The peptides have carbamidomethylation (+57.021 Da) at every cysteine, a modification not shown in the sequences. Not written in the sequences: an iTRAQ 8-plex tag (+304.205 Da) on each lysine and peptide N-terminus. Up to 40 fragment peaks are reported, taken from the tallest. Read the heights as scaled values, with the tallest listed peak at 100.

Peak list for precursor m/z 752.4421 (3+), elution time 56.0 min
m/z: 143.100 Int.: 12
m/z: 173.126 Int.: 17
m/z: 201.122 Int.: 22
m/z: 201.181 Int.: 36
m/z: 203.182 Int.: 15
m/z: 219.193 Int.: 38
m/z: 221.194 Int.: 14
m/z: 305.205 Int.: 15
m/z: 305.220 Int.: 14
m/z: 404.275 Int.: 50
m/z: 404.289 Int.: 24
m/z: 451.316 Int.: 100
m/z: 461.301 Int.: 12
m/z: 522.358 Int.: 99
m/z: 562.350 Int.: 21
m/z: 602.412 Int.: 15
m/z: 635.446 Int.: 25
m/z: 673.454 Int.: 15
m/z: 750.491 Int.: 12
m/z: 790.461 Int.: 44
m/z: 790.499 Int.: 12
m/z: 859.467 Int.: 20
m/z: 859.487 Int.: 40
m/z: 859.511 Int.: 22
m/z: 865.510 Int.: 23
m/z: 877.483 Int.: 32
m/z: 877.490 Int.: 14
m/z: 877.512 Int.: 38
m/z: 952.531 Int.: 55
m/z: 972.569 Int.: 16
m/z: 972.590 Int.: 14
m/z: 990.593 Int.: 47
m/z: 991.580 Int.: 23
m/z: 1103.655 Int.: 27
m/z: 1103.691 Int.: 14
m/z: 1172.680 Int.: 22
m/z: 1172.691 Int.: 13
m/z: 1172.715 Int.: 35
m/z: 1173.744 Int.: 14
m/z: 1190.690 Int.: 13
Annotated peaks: 451.32 = y1+; 522.36 = y2+; 635.45 = y3+; 865.51 = y5+; 952.53 = y6+; 404.28 = b1+; 461.30 = b2+; 562.35 = b3+; 790.46 = b5+; 877.49 = b6+; 990.59 = b7+; 1103.66 = b8+; 1190.69 = b9+; 859.49 = b6-H2O+; 972.57 = b7-H2O+; 1172.68 = b9-H2O+; 201.12 = int(SL)
Proposed peptide: VGTLDSLLSLSDDLAK
Probability: 0.99
Modified residues: only the fixed ones | Monoisotopic mass: 2254.2882 Da | Explained intensity: 58% | Precursor neutral mass: 2254.304 Da | Residues whose order the peaks leave open: L4-D5

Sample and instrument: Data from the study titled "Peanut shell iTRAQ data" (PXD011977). The sample derives from Arachis hypogaea. Protease used: trypsin. Instrument: TripleTOF 5600.